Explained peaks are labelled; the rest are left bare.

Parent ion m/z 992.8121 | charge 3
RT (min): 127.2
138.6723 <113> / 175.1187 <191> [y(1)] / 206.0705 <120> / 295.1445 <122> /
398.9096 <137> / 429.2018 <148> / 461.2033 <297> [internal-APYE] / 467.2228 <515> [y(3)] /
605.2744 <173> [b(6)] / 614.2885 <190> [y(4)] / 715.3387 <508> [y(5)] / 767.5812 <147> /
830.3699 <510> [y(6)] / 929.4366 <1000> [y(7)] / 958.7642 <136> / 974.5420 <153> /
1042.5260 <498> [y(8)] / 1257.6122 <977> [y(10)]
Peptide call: GQSFNAPYEAIGEELLSQLVDTFYER
Chance of being right: 90%
Elemental formula: C134H198N32O45
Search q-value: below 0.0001
Measured neutral mass: 2975.414 Da
Order taken from the database: G1-A6, P7-L16, S17-Q18, Y24-E25

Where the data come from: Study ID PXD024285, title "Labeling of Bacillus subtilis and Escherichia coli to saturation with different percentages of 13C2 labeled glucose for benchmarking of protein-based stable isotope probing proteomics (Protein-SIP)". Species in the dataset: Escherichia coli and Bacillus subtilis subsp. subtilis 6051-HGW. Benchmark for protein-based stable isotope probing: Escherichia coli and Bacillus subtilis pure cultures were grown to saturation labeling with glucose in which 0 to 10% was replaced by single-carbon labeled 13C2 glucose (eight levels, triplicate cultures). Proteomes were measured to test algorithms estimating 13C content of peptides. Sample conditions: strain: ATCC 6051; material: cells; medium: Bacillus minimal medium with glucose; treatment: glucose-2-13C labeling; dose: 0% 13C2 glucose (natural abundance). The peptides result from digestion with trypsin. MS instrument: Q Exactive Plus | fragmentation: HCD.